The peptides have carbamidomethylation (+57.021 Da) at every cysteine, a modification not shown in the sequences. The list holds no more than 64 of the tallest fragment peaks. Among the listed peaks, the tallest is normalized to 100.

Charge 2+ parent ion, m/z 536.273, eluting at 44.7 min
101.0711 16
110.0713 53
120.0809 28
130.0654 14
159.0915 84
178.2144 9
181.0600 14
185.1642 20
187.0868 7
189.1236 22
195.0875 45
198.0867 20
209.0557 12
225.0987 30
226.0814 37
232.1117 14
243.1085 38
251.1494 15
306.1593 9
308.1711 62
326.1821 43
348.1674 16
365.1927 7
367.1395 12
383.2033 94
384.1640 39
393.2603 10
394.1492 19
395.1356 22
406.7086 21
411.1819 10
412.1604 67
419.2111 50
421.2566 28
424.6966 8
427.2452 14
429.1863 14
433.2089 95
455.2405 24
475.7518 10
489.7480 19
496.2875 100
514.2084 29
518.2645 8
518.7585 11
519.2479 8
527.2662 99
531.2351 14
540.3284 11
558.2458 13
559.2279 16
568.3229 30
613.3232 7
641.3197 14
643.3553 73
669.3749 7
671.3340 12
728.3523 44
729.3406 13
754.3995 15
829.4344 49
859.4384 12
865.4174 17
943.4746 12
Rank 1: QNWFLGHLG
Est. probability: 0.99
Explained intensity: 71%; Cleavage: one end was not made by the enzyme; Order not fixed by the main ion series: L8-G9
Interpreted peaks:
189.1236: y2
326.1821: y3
383.2033: y4
496.2875: y5
643.3553: y6
829.4344: y7
943.4746: y8
243.1085: b2
429.1863: b3
308.1711: y3-H2O
365.1927: y4-H2O
225.0987: b2-H2O
226.0814: b2-NH3
412.1604: b3-NH3
558.2458: b4-H2O
559.2279: b4-NH3
671.3340: b5-H2O
728.3523: b6-H2O
729.3406: b6-NH3
865.4174: b7-H2O
433.2089: b7-H2O++
489.7480: b8-H2O++
101.0711: a1
527.2662: precursor-H2O++
195.0875: internal GH
251.1494: internal HL
421.2566: internal LGHL
455.2405: internal FLGH
110.0713: imm. H
120.0809: imm. F
159.0915: imm. W

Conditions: Experimental condition: run type: standard; material: synthetic tryptic peptide pool. Mass spectrometer Orbitrap Fusion ETD, fragmentation HCD. Material: synthetic peptides.